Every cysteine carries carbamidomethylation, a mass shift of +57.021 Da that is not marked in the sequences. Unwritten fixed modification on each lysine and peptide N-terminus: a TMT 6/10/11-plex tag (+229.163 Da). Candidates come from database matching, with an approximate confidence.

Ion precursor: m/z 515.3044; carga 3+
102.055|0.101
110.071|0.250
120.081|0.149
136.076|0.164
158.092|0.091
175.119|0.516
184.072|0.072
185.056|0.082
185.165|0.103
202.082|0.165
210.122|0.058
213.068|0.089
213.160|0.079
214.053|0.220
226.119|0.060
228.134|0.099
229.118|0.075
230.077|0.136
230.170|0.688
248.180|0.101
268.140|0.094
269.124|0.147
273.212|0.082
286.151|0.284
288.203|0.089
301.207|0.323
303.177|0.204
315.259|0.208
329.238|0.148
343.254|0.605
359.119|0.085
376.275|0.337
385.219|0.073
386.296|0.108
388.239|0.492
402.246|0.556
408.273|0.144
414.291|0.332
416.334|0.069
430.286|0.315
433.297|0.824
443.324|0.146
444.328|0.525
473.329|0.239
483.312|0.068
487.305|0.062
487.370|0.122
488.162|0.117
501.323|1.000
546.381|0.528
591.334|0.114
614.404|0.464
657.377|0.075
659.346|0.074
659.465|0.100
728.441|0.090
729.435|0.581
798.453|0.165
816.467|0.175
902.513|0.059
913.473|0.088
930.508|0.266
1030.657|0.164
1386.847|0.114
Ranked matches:
- ASLLDSNVLVQR, probability 0.99
PTMs: only the fixed ones | Elemental formula: C64[13C]4H119N18[15N]O21 | Monoisotopic mass: 1542.8932 Da | Mass error: -1.2 ppm | Intensity explained: 50% | Backbone bonds with an ion: 10 of 11 | Protein match: Protein DOP1B (DOP1B, Q9Y3R5) | Species: Homo sapiens | Observed mass: 1542.891 Da | Residues whose order the peaks leave open: V8-L9
Identified fragments:
b3 501.323
intact tag 230.170
b5 729.435
y3 402.246
y1 175.119
b2 388.239
b4 614.404
b1 301.207
y2-NH3 286.151
b7 930.508
a3 473.329
y2 303.177
b6 816.467
b6-H2O 798.453
int(SN) 202.082
int(VL-CO) 185.165
int(VQ) 228.134
y1-NH3 158.092
y6 728.441
b7-NH3 913.473
a1 273.212
int(VL) 213.160
int(LD) 229.118
y3-NH3 385.219
int(SN-H2O) 184.072
b3-H2O 483.312
a7 902.513

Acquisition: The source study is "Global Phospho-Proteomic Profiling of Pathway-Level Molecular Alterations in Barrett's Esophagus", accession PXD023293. Sample source (organism): Homo sapiens. Recorded for this sample: material: esophageal biopsy; multiplexed: Barrett's esophagus, paired adjacent normal and non-Barrett's control biopsies. Proteins were proteolysed with trypsin. Instrument of acquisition: Q Exactive HF-X. Multiply charged fragments may be listed at their singly charged m/z, since the data were charge-deconvoluted.